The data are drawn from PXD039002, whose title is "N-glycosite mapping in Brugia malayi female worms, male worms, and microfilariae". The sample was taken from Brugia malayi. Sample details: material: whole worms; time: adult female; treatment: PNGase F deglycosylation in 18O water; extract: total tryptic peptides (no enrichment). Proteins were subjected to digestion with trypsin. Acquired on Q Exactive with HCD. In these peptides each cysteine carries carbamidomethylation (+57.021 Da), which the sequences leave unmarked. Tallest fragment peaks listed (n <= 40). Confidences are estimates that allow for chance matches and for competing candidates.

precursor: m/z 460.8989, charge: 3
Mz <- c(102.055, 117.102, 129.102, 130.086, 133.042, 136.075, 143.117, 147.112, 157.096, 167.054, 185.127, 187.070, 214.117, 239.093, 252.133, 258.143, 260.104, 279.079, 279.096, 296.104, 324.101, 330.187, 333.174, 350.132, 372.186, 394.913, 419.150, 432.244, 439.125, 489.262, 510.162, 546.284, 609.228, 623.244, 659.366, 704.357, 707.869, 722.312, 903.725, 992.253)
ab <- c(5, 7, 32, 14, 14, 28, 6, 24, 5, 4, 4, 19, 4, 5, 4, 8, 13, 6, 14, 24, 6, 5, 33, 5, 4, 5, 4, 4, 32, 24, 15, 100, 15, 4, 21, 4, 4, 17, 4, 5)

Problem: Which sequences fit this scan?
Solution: VCYDALIGGVGEK, probability 99%

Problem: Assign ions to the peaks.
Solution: 147.112 y1, 333.174 y3, 432.244 y4, 489.262 y5, 546.284 y6, 659.366 y7, 330.187 y7++, 260.104 b2, 609.228 b5, 722.312 b6, 129.102 y1-H2O, 130.086 y1-NH3, 258.143 y2-H2O, 157.096 int. GV, 185.127 int. AL, 187.070 int. DA, 214.117 int. GGV, 279.096 int. YD, 296.104 int. CY-CO, 324.101 int. CY, 350.132 int. YDA, 439.125 int. CYD, 510.162 int. CYDA, 102.055 immonium E, 133.042 immonium C(cam), 136.075 immonium Y

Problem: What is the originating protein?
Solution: 2,3-bisphosphoglycerate-independent phosphoglycerate mutase (ipgm-1, Q4VWF8), residues 201 to 213; the same sequence is also encoded elsewhere (other genes: 1).

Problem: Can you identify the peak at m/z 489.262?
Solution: You are looking at y5 at m/z 489.262, which corresponds to the last 5 residues (GVGEK), charge 1+.

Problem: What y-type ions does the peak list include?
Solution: y1, y3, y4, y5, y6 and y7.